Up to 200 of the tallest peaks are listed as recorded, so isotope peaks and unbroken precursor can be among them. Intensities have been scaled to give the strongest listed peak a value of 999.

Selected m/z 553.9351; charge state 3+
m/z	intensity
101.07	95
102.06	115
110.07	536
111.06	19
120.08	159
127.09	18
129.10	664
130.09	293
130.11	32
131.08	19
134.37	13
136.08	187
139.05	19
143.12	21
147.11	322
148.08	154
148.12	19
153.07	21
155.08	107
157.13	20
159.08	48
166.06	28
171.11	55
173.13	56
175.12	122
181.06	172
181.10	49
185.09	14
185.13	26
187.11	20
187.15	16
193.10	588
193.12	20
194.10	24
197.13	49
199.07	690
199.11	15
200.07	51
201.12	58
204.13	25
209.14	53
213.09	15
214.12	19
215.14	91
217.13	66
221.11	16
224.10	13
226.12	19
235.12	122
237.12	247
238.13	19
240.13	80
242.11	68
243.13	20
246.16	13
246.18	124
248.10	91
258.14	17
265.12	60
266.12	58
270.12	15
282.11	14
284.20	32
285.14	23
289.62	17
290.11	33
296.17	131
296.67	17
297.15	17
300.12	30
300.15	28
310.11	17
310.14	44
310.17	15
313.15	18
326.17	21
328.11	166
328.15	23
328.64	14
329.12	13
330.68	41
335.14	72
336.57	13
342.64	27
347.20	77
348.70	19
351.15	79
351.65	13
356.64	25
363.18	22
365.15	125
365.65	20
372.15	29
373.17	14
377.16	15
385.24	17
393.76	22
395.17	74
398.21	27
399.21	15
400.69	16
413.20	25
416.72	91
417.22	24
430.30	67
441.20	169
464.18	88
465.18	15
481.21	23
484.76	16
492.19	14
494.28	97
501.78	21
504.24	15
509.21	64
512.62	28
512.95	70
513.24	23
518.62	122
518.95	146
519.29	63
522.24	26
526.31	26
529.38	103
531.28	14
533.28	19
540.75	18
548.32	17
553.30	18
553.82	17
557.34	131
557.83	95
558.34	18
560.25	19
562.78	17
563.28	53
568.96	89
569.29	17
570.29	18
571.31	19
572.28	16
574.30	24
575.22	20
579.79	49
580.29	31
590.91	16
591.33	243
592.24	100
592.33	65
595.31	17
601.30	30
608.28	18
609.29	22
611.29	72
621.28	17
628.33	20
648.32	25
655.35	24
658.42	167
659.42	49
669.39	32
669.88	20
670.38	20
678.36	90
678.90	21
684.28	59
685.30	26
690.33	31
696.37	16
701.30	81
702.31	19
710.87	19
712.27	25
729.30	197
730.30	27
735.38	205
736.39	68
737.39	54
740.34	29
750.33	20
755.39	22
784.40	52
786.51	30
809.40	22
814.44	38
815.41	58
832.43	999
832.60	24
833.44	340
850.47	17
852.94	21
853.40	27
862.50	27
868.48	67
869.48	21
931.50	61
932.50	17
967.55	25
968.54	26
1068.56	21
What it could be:
1) [Carbamidomethyl]-YNEQHVPGSPFTAR, probability 0.75
2) anything else, probability 0.25
Observed mass: 1658.783 Da
Labelled peaks: 832.43 = y8, 193.10 = a1, 110.07 = H immonium, 833.44 = y8 M+1, 591.33 = y5, 735.38 = y7, 729.30 = b5, 136.08 = Y immonium, 120.08 = F immonium, 296.17 = y5++, 365.15 = b5++, 175.12 = y1, 102.06 = E immonium, 592.24 = b4, 494.28 = y4, 101.07 = Q immonium, 416.72 = y8++, 678.36 = y6, 464.18 = b3, 701.30 = a5, 347.20 = y3, 395.17 = int EQH, 335.14 = b2, 242.11 = int PGS, 736.39 = y7 M+1, 592.33 = y5 M+1, 509.21 = int NEQH, 931.50 = y9, 815.41 = y8-NH3, 737.39 = y7 M+2, 330.68 = y6-H2O++, 372.15 = int NEQ, 730.30 = b5 M+1, 356.64 = b5-NH3++, 712.27 = b5-NH3, 574.30 = y5-NH3, 417.22 = y8++ M+1, 194.10 = a1 M+1, 1068.56 = y10, 575.22 = b4-NH3, 365.65 = b5++ M+1, 702.31 = a5 M+1, 296.67 = y5++ M+1, 932.50 = y9 M+1, 377.16 = int EQH-H2O, 224.10 = int PGS-H2O, 246.16 = y2

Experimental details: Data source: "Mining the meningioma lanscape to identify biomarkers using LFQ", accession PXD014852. Sample: Homo sapiens. Recorded for this sample: material: brain tumor tissue; clinical group: meningioma. Protease used: trypsin. Fragmentation by HCD; spectra measured on Q Exactive.